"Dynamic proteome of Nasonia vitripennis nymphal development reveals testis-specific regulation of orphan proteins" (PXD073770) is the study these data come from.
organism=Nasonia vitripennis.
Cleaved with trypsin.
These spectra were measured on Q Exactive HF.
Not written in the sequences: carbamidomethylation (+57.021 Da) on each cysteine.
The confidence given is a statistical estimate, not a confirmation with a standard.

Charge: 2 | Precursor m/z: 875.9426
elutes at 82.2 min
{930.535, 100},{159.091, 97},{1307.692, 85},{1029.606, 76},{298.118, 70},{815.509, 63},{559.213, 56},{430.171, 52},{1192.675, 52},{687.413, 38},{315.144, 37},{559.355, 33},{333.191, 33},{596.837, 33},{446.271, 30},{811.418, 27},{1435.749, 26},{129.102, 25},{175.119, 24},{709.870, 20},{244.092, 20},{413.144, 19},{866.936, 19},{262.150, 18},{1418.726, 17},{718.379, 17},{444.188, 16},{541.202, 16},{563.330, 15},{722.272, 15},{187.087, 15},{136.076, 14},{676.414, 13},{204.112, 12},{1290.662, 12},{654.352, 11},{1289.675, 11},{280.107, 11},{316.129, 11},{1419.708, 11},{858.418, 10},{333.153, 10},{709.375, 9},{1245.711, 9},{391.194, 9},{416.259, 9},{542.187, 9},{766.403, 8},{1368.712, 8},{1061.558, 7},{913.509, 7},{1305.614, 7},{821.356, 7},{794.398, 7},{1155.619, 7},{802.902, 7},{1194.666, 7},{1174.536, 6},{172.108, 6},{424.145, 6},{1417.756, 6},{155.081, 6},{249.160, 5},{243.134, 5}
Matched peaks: [(136.076, "immonium Y"), (159.091, "immonium W"), (175.119, "y1+"), (244.092, "QD internal"), (262.150, "y2+"), (298.118, "b2-H2O+"), (315.144, "WQ internal"), (316.129, "b2+"), (333.191, "y3+"), (430.171, "WQD internal"), (444.188, "b3+"), (446.271, "y4+"), (541.202, "b4-H2O+"), (542.187, "b4-NH3+"), (559.213, "b4+"), (559.355, "y5+"), (596.837, "y10++"), (654.352, "y11++"), (687.413, "y6+"), (709.375, "y12-H2O++"), (709.870, "y12-NH3++"), (718.379, "y12++"), (722.272, "b5+"), (802.902, "y13-NH3++"), (811.418, "y13++"), (815.509, "y7+"), (866.936, "parent-H2O++"), (913.509, "y8-NH3+"), (930.535, "y8+"), (1029.606, "y9+"), (1192.675, "y10+"), (1289.675, "y11-H2O+"), (1290.662, "y11-NH3+"), (1305.614, "b10+"), (1307.692, "y11+"), (1418.726, "y12-NH3+"), (1435.749, "y12+")]
Likeliest peptide: [Acetyl]-SWQDYVDKQLLASR (confidence 99%)
Modified residues: acetylation on the N-terminus | Chemical formula: C78H119N21O25 | Error: +1.2 ppm | Explained intensity: 82% | Bonds covered: 13 of 13 | From protein: Profilin (100114163, A0A7M7G7T1) | Position in protein: 2-15 | Species: Nasonia vitripennis | Order not shown by the fragments: none